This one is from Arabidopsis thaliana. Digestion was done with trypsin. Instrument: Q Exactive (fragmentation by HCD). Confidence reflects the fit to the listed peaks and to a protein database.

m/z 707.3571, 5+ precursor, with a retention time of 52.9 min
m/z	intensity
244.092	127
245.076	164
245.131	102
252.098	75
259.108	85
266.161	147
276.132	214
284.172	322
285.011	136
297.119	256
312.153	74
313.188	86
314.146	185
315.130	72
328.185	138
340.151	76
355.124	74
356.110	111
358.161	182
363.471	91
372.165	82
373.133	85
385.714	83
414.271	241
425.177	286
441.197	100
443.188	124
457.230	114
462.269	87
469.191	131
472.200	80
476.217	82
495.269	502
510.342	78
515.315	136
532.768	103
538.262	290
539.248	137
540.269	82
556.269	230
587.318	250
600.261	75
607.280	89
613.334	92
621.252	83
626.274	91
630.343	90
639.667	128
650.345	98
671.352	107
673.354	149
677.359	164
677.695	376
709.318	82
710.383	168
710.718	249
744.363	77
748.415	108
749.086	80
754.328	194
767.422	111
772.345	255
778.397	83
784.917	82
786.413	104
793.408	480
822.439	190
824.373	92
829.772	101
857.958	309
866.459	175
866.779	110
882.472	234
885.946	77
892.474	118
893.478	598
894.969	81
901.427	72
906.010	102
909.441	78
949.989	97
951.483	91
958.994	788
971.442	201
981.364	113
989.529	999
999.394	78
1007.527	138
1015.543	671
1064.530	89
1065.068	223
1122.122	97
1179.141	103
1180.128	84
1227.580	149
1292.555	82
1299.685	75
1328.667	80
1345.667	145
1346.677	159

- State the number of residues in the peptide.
  31 residues.

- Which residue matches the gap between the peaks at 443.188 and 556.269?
  The gap comes to 113.081. The residue that fits is leucine or isoleucine (L/I), residue mass 113.084.

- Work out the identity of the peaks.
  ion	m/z
y2	284.17
y4	510.34
y7	882.47
y9^2+	587.32
y11	1345.67
y14^2+	822.44
y15^2+	857.96
y16^2+	893.48
y17^2+	958.99
y17^3+	639.67
y18^2+	1015.54
y18^3+	677.36
y19^2+	1065.07
y19^3+	710.38
y21^2+	1179.14
y21^3+	786.41
b2	244.09
b3	315.13
b4	443.19
b5	556.27
b7	772.35
y2-18	266.16
y11-17	1328.67
y13-18^2+	784.92
y17-18^2+	949.99
b3-18	297.12
b4-18	425.18
b5-18	538.26
b5-17	539.25
b6-17	626.27
b7-18	754.33
int ED	245.08
int IM	245.13
int FQ	276.13
int AQL	313.19
int NAQ	314.15
int DLV	328.19
int EDL-18	340.15
int QED-18	355.12
int EDL	358.16
int QED	373.13
int EDLV	457.23
y18^3+ iso1	677.70
y19^3+ iso1	710.72
y11 iso1	1346.68

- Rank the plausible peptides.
  ENAQLSEFQEDLVIMAAGLKGDYKNEELIHK
Reliability: high, 99%

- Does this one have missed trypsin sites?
  Missed cleavage count: 2; located after K20 and K24.

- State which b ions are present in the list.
  b2, b3, b4, b5 and b7.